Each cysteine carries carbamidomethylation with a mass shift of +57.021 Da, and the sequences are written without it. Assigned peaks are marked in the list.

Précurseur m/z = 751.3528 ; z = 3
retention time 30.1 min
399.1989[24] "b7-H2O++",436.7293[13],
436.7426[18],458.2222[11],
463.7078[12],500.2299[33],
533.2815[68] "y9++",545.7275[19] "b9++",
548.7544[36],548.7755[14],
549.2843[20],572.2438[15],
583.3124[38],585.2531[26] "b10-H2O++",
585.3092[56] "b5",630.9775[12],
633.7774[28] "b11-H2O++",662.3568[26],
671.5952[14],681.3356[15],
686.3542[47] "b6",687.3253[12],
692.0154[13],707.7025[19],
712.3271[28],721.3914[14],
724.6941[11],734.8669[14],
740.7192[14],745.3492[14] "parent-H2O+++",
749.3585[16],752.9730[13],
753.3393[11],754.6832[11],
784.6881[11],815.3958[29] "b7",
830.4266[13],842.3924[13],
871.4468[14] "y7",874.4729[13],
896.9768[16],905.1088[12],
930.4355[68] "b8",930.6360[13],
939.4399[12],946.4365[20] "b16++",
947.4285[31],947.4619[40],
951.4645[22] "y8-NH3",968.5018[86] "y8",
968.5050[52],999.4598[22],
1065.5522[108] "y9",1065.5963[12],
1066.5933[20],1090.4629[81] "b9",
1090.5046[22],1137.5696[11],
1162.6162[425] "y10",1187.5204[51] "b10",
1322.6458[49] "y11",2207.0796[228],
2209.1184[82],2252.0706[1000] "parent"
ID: RDEAITEDCPPPPEFHSVR
ID confidence: 99%
Modifications: only the fixed ones
Chemical formula: C96H146N28O33S
Calculated mass: 2251.0328 Da
Precursor mass error: +1.7 ppm
Matched intensity: 68%
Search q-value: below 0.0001
Protein match: Protein REGULATOR OF FATTY ACID COMPOSITION 3, chloroplastic (RFC3, Q948R9)
Protein positions: 211-229
Observed mass: 2251.037 Da
Order not shown by the fragments: R1-I5, P13-H16, S17-R19

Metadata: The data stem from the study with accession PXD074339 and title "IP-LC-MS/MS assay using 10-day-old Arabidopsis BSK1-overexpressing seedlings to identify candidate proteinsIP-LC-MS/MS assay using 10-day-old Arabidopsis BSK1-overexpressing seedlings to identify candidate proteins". The analysed material came from Arabidopsis thaliana. Conditions of this sample: material: seedlings; time: 10 days; extract: anti-GFP immunoprecipitation. Digestion was done with trypsin. Fragmentation by CID; spectra measured on timsTOF Pro.